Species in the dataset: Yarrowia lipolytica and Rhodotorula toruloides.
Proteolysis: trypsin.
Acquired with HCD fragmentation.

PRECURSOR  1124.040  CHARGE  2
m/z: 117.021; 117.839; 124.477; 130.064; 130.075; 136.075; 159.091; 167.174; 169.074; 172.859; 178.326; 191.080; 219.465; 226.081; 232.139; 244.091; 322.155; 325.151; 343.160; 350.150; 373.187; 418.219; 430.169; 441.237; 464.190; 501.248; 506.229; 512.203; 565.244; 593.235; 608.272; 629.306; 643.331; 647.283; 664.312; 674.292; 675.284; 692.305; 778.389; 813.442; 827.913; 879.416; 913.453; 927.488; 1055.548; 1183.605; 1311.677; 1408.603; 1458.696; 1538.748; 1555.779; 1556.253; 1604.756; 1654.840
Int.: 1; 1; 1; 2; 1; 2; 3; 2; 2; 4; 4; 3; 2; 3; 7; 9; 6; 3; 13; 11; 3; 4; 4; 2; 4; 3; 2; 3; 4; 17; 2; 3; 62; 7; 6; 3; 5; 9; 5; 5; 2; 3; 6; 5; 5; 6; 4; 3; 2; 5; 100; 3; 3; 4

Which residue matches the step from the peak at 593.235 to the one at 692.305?
It works out to 99.070, which fits valine (V) (residue mass 99.068).

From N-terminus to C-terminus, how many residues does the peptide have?
Its length is 19 residues.

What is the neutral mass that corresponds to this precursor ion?
M = (m/z − 1.00728) × 2 = 2246.065 Da.

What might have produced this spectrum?
YWNEVPFQQQNGIPGAWGR
ID confidence: confident, 99%
Runners-up: none

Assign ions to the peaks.
1555.779 → y14
643.331 → y6
593.235 → b4
343.160 → int NEV
350.150 → b2
692.305 → b5
244.091 → int NE
232.139 → y2
1183.605 → y11
322.155 → a2
664.312 → a5
1538.748 → y14-NH3
1055.548 → y10
813.442 → y8
927.488 → y9
675.284 → b5-NH3
778.389 → y14^2+
464.190 → b3
430.169 → int WNE
1311.677 → y12
565.244 → a4
418.219 → y3
1654.840 → y15
159.091 → Imm-W
325.151 → int NEV-H2O
501.248 → int PFQQ
674.292 → b5-H2O
1604.756 → b13
373.187 → int PFQ
629.306 → int PFQQQ
226.081 → int NE-H2O
827.913 → y15^2+
136.075 → Imm-Y
1458.696 → y13